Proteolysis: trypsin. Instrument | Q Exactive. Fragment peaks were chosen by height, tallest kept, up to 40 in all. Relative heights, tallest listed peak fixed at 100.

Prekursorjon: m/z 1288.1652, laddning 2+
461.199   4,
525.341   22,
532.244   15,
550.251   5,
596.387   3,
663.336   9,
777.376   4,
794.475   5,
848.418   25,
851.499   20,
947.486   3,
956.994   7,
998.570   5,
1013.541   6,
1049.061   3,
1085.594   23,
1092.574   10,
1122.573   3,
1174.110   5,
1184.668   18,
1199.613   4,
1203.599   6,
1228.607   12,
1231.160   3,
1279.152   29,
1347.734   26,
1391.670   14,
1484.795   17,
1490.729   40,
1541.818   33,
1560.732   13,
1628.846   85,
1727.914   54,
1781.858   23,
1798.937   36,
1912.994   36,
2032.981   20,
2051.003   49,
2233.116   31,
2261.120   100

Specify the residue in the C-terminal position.
K (lysine).

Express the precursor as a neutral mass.
It is 2574.316 Da, since (m/z − 1.00728) × 2 gives that value.

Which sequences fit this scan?
DIYSALNAVSGHYVSFGPTAPIPAK
Probability: 99%

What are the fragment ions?
2261.12 → b22
1628.85 → y16
1727.91 → y17
2051.00 → b20
1490.73 → b14
1798.94 → y18
1912.99 → y19
1541.82 → y15
1279.15 → precursor-H2O 2+
1347.73 → y13
848.42 → b8
1085.59 → y11
1781.86 → b17
525.34 → y5
2032.98 → b20-H2O
851.50 → y9
1184.67 → y12
1484.80 → y14
532.24 → b5-H2O
1391.67 → b13
1560.73 → b15-NH3
1228.61 → b12
1092.57 → y22 2+
663.34 → b6
956.99 → y19 2+
1013.54 → y20 2+
794.48 → y8
550.25 → b5
1174.11 → y23 2+
998.57 → y10
461.20 → b4-H2O
777.38 → b7
1049.06 → y21 2+
947.49 → b9
596.39 → y6

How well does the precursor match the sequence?
The calculated m/z comes out at 1288.1632, for an error of +1.6 ppm.

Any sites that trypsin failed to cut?
Zero missed sites.

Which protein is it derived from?
Photosystem II repair protein PSB27-H1, chloroplastic (PSB27-1, Q9LR64), residues 130 to 154 (other genes whose proteins hold it: 2).

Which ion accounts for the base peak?
The identity of the m/z 2261.120 peak is b22: the first 22 residues (DIYSALNAVSGHYVSFGPTAPI), charge 1+.